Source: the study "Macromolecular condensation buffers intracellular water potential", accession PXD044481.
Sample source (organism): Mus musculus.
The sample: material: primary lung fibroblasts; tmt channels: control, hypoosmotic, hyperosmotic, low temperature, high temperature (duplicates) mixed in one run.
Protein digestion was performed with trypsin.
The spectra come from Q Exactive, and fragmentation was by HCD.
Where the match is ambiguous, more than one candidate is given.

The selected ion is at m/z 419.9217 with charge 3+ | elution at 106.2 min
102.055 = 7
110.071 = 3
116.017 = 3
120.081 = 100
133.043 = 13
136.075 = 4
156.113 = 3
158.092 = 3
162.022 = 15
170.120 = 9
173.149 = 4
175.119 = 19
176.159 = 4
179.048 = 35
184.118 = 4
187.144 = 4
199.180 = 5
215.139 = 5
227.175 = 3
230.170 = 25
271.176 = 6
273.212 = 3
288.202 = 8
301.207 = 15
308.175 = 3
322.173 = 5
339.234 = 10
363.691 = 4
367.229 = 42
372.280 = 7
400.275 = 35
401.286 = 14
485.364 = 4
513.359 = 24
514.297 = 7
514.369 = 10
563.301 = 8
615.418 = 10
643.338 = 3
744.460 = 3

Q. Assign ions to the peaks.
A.
y1+ +R: 175.12
y2+ +L: 288.20
y3+ +L: 401.29
y4+ +L: 514.37
y5+ +T: 615.42
y6+ +E: 744.46
b1+ +[TMT6plex]-H: 367.23
b1++: 184.12
b2+ +F: 514.30
b3+ +E: 643.34
b3++: 322.17
y1-NH3+: 158.09
y2-NH3+: 271.18
b4-H2O++: 363.69
a1+: 339.23
TL-CO internal: 187.14
LL-CO internal: 199.18
TL internal: 215.14
LL internal: 227.18
Imm-E: 102.06
Imm-H: 110.07
Imm-F: 120.08
intact tag: 230.17

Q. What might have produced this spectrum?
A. [TMT6plex]-HFETLLLR - confident, 99%

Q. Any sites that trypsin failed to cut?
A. None were missed.

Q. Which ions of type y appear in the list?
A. y1, y2, y3, y4, y5 and y6.